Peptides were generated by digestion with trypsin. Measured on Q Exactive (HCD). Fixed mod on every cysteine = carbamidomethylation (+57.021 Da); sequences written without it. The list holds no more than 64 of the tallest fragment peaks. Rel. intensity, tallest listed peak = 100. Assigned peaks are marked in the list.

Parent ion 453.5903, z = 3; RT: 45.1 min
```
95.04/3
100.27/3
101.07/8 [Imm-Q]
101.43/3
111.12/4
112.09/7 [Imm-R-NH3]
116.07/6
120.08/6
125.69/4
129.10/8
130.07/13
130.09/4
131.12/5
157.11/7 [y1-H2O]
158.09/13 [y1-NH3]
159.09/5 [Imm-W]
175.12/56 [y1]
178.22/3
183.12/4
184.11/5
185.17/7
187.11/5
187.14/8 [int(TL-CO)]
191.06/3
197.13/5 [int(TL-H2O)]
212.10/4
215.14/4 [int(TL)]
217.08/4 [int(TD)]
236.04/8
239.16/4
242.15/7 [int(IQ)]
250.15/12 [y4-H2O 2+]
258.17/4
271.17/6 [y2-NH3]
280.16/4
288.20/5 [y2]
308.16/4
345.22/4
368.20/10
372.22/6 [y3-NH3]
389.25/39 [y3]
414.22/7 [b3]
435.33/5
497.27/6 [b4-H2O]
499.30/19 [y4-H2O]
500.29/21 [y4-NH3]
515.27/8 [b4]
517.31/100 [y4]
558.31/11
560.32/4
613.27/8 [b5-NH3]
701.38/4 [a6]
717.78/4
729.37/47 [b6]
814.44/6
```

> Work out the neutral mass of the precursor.
In daltons, 1357.749, from (m/z − 1.00728) × 3.

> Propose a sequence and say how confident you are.
RAWTDVIQTLR
Probability: 99%

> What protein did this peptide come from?
LINE-1 retrotransposable element ORF1 protein (Lire1, P11260), residues 284 to 294 (shared; other genes: 8).

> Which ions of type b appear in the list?
b3, b4 and b6.

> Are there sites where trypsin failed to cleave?
1 left uncut: after R1.

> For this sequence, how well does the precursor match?
Error +1.8 ppm vs. calculated m/z 453.5895.